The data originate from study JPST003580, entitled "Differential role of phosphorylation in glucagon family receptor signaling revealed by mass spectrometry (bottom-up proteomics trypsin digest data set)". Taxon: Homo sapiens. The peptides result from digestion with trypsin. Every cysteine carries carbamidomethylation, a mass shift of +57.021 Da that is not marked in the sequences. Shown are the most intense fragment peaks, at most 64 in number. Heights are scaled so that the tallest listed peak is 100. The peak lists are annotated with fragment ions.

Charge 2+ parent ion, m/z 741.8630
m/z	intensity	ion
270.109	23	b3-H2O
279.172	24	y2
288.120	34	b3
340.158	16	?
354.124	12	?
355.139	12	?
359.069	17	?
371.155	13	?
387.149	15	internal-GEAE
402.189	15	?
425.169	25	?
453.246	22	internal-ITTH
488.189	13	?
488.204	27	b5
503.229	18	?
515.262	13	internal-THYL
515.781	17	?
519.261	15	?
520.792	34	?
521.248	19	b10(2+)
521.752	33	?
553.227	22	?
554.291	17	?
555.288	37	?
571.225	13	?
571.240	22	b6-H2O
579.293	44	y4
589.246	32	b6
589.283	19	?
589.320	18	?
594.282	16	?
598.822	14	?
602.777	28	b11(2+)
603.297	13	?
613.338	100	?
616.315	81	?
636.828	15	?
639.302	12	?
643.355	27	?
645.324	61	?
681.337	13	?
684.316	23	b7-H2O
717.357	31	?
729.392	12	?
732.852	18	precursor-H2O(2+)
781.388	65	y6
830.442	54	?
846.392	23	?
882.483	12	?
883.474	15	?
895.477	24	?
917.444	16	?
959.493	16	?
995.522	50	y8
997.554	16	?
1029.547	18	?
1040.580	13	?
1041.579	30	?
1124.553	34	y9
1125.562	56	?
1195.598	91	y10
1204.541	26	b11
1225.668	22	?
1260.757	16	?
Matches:
1. TGEAETITTHYLF [99%]
Formula: C67H99N15O23; Calculated monoisotopic mass: 1481.7038 Da; Explained intensity: 36%; Bonds covered: 8 of 12; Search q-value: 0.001; Measured neutral mass: 1481.711 Da; Cleavage: one end was not made by the enzyme; Residues the ladder does not order: T1-E3, L12-F13